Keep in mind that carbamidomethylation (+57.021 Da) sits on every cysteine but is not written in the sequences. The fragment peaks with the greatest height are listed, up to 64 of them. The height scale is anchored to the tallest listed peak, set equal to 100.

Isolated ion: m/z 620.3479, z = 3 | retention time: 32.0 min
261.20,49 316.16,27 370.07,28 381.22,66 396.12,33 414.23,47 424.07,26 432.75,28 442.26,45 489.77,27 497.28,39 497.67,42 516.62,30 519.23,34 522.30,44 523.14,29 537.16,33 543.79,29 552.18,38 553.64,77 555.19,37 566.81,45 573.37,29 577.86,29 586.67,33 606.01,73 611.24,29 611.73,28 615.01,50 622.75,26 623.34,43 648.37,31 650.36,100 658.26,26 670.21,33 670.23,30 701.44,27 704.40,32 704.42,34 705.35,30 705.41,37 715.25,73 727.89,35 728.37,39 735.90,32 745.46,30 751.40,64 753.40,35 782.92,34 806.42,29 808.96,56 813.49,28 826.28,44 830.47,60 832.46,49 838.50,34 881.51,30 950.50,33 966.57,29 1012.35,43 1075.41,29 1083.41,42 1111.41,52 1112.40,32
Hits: no peptide assigned
Observed mass: 1858.022 Da

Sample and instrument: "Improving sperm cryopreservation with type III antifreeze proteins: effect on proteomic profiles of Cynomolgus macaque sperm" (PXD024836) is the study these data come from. Conditions of this sample: organism: Macaca fascicularis; material: sperm. The digestion used trypsin. MS instrument: timsTOF Pro.